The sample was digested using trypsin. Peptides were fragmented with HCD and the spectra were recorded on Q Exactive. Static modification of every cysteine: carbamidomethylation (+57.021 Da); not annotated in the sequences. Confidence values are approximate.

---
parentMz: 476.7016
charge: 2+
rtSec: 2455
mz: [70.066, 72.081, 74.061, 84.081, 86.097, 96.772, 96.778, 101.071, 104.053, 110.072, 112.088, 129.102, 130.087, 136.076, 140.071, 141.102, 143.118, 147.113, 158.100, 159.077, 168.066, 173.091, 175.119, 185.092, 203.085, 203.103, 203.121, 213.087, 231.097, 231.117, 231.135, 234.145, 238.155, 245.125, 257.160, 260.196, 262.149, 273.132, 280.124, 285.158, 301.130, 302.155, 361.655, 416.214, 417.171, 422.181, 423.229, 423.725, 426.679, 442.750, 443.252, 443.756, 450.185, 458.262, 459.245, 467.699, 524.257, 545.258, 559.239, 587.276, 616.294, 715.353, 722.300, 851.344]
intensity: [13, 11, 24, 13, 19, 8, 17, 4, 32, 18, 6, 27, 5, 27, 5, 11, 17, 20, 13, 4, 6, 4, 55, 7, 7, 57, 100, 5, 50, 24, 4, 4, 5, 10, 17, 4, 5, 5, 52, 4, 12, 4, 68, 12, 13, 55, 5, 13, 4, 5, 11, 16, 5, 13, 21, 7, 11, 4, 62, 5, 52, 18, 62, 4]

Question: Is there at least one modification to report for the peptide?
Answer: No modifications to list.

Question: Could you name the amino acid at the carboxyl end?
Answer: R (arginine).

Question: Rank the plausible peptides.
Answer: TEYHCSR
P(correct): 99%

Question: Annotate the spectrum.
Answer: 175.119 is y1 | 262.149 is y2 | 422.181 is y3 | 559.239 is y4 | 280.124 is y4++ | 722.300 is y5 | 361.655 is y5++ | 851.344 is y6 | 231.097 is b2 | 245.125 is y2-NH3 | 417.171 is y6-H2O++ | 213.087 is b2-H2O | 74.061 is a1 | 203.103 is a2 | 467.699 is prec-H2O++ | 273.132 is internal YH-CO | 301.130 is internal YH | 110.072 is H immonium | 112.088 is R-NH3 immonium | 136.076 is Y immonium

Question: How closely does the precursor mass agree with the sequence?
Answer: With a calculated m/z of 476.7007, the error comes to +1.9 ppm.

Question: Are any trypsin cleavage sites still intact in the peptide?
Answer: It has none.